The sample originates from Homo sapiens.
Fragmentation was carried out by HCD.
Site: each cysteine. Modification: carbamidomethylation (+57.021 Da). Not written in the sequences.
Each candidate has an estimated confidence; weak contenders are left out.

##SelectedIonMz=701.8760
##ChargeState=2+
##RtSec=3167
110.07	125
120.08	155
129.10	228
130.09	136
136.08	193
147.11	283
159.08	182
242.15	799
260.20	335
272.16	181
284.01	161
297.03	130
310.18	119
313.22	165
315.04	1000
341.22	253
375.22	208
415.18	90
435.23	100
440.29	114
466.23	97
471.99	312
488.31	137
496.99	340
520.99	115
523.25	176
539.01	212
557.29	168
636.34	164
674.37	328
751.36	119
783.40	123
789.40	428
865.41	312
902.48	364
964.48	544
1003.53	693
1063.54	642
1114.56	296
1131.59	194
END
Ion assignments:
129.10	y(1)-18
130.09	y(1)-17
147.11	y(1)
159.08	b(2)
260.20	y(2)
272.16	b(3)
375.22	y(3)
415.18	internal LDGE
488.31	y(4)
557.29	y(10)-18^2+
674.37	y(6)
789.40	y(7)
902.48	y(8)
1003.53	y(9)
1114.56	y(10)-17
1131.59	y(10)
Best hit: SAIQTLDGEIDLK (very high)
Molecular formula: C60H103N15O23; Precursor mass error: +1.7 ppm; Explained intensity: 40%